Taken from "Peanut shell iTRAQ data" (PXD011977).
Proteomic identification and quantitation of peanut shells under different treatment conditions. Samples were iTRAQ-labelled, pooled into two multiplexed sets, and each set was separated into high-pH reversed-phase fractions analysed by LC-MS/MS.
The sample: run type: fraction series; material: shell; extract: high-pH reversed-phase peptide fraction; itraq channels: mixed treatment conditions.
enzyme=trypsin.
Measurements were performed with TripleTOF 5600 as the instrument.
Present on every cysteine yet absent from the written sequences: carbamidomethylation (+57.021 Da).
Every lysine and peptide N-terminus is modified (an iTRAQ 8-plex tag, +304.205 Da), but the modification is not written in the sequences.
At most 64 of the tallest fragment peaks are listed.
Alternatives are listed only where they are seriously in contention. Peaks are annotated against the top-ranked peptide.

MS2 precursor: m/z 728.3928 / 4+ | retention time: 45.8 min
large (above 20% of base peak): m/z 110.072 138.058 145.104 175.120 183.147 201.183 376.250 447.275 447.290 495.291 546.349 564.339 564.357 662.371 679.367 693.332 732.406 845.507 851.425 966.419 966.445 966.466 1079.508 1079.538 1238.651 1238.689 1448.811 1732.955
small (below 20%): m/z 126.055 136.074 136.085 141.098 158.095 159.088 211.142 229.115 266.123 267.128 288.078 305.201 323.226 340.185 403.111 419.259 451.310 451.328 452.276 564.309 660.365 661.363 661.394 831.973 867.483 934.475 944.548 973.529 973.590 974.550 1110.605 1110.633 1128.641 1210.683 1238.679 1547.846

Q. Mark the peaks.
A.
110.072 immonium H
136.074 immonium Y
158.095 y1-NH3
175.120 y1
266.123 QH internal
376.250 b1
403.111 DGDD internal
447.290 b2
495.291 PIVNA internal
546.349 b3
564.357 y4
661.363 y5-H2O
661.394 b4
679.367 y5
732.406 b5
845.507 b6
851.425 y7
966.445 y8
1079.538 y9
1110.633 b8
1210.683 a9
1238.679 b9
1448.811 b11
1732.955 b14

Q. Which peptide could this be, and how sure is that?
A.
1. AAVN[Deamidated]ALQHQPIVNAVIDGDDIIYR, probability 0.98

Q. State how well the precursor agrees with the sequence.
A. Compared with the calculated m/z (728.3961), the error amounts to -4.6 ppm.

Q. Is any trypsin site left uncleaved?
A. No.

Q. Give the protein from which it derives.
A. dihydrolipoyllysine-residue succinyltransferase (Ahy_A07g031272, A0A445C3D4), residues 307 to 330; number of other genes with the same peptide: 1.

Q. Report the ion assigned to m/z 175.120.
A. At m/z 175.120 the ion is y1, which denotes the last residue (R), charge 1+.